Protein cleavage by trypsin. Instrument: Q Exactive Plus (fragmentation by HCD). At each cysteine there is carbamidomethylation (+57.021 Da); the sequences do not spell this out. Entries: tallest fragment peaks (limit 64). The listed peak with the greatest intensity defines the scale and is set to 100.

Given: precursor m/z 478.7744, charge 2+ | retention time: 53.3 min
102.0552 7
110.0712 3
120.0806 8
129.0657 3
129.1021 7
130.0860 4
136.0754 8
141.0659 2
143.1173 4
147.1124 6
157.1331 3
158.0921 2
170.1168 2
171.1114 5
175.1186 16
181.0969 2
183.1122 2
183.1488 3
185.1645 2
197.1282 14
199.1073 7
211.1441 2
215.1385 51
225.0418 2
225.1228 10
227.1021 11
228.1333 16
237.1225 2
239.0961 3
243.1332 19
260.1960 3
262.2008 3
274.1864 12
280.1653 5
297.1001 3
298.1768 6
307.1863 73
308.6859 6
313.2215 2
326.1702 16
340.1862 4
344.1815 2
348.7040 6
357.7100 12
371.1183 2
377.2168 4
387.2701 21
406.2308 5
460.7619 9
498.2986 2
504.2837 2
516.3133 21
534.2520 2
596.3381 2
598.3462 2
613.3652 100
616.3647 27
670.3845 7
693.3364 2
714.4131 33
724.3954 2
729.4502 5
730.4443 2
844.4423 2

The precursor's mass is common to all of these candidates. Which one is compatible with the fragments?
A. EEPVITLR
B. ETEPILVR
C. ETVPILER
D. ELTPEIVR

D, sequence ELTPEIVR.

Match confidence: 99%
Assigned peaks: y1 (175.1186) | y2 (274.1864) | y3 (387.2701) | y4 (516.3133) | y5 (613.3652) | y5++ (307.1863) | y6 (714.4131) | y6++ (357.7100) | b2 (243.1332) | b3 (344.1815) | y1-NH3 (158.0921) | y4-H2O (498.2986) | y5-NH3 (596.3381) | y6-H2O++ (348.7040) | b2-H2O (225.1228) | b3-H2O (326.1702) | a1 (102.0552) | a2 (215.1385) | int(TP-CO) (171.1114) | int(TP-H2O) (181.0969) | int(TP) (199.1073) | int(PE) (227.1021) | int(PEI) (340.1862)